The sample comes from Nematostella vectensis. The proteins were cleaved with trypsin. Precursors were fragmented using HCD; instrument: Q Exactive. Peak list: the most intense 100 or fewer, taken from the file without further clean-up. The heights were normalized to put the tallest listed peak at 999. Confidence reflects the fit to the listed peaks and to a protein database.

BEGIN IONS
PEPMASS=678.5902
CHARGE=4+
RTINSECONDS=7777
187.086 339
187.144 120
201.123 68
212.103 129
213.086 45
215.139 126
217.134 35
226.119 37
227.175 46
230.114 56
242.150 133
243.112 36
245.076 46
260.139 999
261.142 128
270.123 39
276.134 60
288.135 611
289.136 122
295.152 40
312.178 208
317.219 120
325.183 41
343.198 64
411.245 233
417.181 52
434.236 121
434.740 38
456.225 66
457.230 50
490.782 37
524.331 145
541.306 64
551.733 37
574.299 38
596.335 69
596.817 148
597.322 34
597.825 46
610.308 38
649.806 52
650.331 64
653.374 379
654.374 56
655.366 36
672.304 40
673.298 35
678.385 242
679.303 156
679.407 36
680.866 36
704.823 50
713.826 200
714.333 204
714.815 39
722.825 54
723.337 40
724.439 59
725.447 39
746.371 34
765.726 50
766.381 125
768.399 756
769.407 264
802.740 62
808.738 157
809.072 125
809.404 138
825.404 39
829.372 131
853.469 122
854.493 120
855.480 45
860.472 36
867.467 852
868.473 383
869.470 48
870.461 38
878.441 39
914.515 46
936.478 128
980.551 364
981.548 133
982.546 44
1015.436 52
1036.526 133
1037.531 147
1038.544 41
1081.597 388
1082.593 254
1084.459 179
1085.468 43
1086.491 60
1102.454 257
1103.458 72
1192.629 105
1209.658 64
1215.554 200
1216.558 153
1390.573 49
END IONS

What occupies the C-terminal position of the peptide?
Arginine, R.

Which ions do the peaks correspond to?
312.178 is y2, 411.245 is y3, 524.331 is y4, 653.374 is y5, 768.399 is y6, 867.467 is y7, 434.236 is y7++, 980.551 is y8, 490.782 is y8++, 1081.597 is y9, 541.306 is y9++, 1209.658 is y10, 765.726 is y20+++, 808.738 is y21+++, 288.135 is b2, 417.181 is b3, 295.152 is y2-NH3, 1192.629 is y10-NH3, 596.335 is y10-H2O++, 596.817 is y10-NH3++, 270.123 is b2-H2O, 260.139 is a2, 187.144 is int TL-CO, 201.123 is int SL, 212.103 is int QT-H2O, 215.139 is int TL, 230.114 is int QT, 242.150 is int LQ, 245.076 is int ED, 343.198 is int LQT, 457.230 is int LVDE, 261.142 is a2 iso1, 289.136 is b2 iso1, 434.740 is y7++ iso1, 597.322 is y10-NH3++ iso1, 597.825 is y10-NH3++ iso2, 654.374 is y5 iso1, 769.407 is y6 iso1, 809.072 is y21+++ iso1, 809.404 is y21+++ iso2, 868.473 is y7 iso1, 869.470 is y7 iso2, 981.548 is y8 iso1, 982.546 is y8 iso2, 1082.593 is y9 iso1

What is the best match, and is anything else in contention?
#1 TWEAIREDDEGSLQTLVDELVHR | 0.99

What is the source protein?
General transcription factor IIH subunit (NEMVEDRAFT_v1g101079, A7S1M7), residues 22 to 44.

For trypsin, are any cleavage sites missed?
Yes, 1: after R6.

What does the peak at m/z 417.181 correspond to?
At m/z 417.181 the ion is b3, which denotes the first 3 residues (TWE), charge 1+.